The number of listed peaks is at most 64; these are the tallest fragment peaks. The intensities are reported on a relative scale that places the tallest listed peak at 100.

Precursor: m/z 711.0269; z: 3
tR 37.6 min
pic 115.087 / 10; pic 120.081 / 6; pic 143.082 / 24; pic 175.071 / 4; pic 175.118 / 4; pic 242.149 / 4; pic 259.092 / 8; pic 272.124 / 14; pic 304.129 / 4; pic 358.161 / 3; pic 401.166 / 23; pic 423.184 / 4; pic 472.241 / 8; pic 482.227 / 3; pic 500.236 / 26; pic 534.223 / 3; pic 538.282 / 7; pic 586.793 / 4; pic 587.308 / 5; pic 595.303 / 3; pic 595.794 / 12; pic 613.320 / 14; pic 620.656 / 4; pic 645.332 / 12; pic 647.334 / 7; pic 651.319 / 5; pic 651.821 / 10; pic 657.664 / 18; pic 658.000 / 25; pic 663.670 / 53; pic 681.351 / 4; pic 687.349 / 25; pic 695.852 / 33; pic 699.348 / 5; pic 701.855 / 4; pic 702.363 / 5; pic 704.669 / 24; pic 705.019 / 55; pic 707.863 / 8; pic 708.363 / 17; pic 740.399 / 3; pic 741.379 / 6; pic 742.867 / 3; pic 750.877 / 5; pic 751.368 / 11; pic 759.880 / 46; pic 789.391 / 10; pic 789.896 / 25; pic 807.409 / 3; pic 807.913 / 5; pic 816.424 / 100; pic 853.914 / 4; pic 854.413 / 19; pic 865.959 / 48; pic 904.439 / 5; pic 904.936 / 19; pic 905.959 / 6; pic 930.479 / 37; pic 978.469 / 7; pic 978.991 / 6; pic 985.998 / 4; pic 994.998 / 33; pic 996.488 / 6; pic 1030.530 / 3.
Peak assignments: [(115.087, "a2"), (143.082, "b2"), (175.118, "y1"), (242.149, "int LQ"), (259.092, "int EE"), (272.124, "b3"), (358.161, "int EEV"), (401.166, "b4"), (472.241, "a5"), (482.227, "b5-H2O"), (500.236, "b5"), (538.282, "y8++"), (586.793, "y9-H2O++"), (595.303, "b6-H2O"), (595.794, "y9++"), (613.320, "b6"), (620.656, "y15+++"), (645.332, "y10++"), (647.334, "y5"), (663.670, "y16+++"), (687.349, "y17+++"), (695.852, "y11++"), (705.019, "precursor-H2O+++"), (741.379, "b7"), (742.867, "b13++"), (750.877, "y12-H2O++"), (751.368, "y12-NH3++"), (759.880, "y12++"), (807.409, "y13-H2O++"), (807.913, "y13-NH3++"), (816.424, "y13++"), (865.959, "y14++"), (930.479, "y15++"), (978.991, "b17++"), (985.998, "y16-H2O++"), (994.998, "y16++"), (1030.530, "y17++")]
Likeliest peptide: AAEEVLQTVDHYKTEIER
Reliability: 0.99
Monoisotopic mass: 2130.0593 Da | Matched intensity: 72%

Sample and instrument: Sample conditions: run type: standard. These are HCD spectra. These are synthetic peptides, not a digest.